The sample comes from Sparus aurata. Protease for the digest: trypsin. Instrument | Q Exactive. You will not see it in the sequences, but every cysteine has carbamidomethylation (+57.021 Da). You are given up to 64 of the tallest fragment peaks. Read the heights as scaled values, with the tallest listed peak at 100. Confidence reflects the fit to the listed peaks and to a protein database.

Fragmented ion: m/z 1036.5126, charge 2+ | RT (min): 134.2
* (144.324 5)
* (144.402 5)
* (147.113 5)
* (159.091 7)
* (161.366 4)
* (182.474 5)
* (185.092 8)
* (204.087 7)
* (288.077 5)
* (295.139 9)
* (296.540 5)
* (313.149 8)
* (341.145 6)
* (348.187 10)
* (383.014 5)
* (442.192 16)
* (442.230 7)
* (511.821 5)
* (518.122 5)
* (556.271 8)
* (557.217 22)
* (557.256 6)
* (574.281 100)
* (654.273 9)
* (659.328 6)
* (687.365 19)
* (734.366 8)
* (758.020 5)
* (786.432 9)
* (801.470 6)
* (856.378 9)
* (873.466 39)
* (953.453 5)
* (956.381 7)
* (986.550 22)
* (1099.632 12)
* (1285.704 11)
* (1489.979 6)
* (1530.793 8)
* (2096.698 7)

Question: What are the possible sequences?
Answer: ETPSQEDWLISVLPENSK
Confidence in the match: 0.99

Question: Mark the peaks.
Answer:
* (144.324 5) [?]
* (144.402 5) [?]
* (147.113 5) [y(1)+]
* (159.091 7) [immonium W]
* (161.366 4) [?]
* (182.474 5) [?]
* (185.092 8) [internal PS]
* (204.087 7) [?]
* (288.077 5) [?]
* (295.139 9) [internal PSQ-H2O]
* (296.540 5) [?]
* (313.149 8) [internal PSQ]
* (341.145 6) [internal PEN]
* (348.187 10) [y(3)+]
* (383.014 5) [?]
* (442.192 16) [internal PSQE]
* (442.230 7) [?]
* (511.821 5) [?]
* (518.122 5) [?]
* (556.271 8) [y(5)-H2O+]
* (557.217 22) [internal PSQED]
* (557.256 6) [y(5)-NH3+]
* (574.281 100) [y(5)+]
* (654.273 9) [b(6)-H2O+]
* (659.328 6) [?]
* (687.365 19) [y(6)+]
* (734.366 8) [?]
* (758.020 5) [?]
* (786.432 9) [y(7)+]
* (801.470 6) [?]
* (856.378 9) [?]
* (873.466 39) [y(8)+]
* (953.453 5) [?]
* (956.381 7) [?]
* (986.550 22) [y(9)+]
* (1099.632 12) [y(10)+]
* (1285.704 11) [y(11)+]
* (1489.979 6) [?]
* (1530.793 8) [?]
* (2096.698 7) [?]

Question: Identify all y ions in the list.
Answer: y1, y3, y5, y6, y7, y8, y9, y10 and y11.

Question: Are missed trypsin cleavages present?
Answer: Zero missed sites.

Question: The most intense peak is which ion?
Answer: What appears at m/z 574.281 is y(5)+, namely the last 5 residues (PENSK), charge 1+.